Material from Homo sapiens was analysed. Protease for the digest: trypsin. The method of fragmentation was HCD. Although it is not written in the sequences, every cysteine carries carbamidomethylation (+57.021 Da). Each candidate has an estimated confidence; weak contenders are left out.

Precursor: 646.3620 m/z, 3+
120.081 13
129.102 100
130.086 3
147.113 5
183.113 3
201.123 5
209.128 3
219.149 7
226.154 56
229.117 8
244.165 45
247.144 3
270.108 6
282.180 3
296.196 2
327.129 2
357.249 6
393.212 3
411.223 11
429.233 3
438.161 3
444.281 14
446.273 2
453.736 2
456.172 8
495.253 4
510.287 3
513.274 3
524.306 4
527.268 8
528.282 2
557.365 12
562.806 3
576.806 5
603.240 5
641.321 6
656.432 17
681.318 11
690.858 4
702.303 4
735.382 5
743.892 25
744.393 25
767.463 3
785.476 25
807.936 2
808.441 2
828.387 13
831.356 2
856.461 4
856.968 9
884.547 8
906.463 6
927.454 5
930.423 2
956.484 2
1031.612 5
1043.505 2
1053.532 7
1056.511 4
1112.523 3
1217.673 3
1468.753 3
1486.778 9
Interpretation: PKPKPGDGEFVEVISLPK
Assignment confidence: firm
Elemental formula: C90H145N21O26 | Explained intensity: 84% | Cleavages seen: 13 of 17 | Protein's organism: Homo sapiens | Order not shown by the fragments: P1-K2, P5-D7, G8-E9
Peak identities: 120.081 [F immonium]; 129.102 [y1-H2O]; 130.086 [y1-NH3]; 147.113 [y1]; 183.113 [internal IS-H2O]; 201.123 [internal IS]; 209.128 [b2-NH3]; 219.149 [internal FV-CO]; 226.154 [b2]; 229.117 [internal VE]; 244.165 [y2]; 247.144 [internal FV]; 270.108 [internal PGD]; 327.129 [internal PGDG]; 357.249 [y3]; 429.233 [internal EVIS]; 444.281 [y4]; 453.736 [b9++]; 456.172 [internal PGDGE]; 495.253 [internal PKPGD]; 527.268 [b10++]; 557.365 [y5]; 576.806 [b11++]; 603.240 [internal PGDGEF]; 641.321 [b12++]; 656.432 [y6]; 690.858 [b13++]; 735.382 [y14-NH3++]; 743.892 [y14++]; 744.393 [y14++ 13C]; 767.463 [y7-H2O]; 785.476 [y7]; 807.936 [y15++]; 808.441 [y15++ 13C]; 856.461 [y16++]; 884.547 [y8]; 906.463 [b9]; 1031.612 [y9]; 1053.532 [b10]; 1217.673 [y11]; 1468.753 [y14-H2O]; 1486.778 [y14]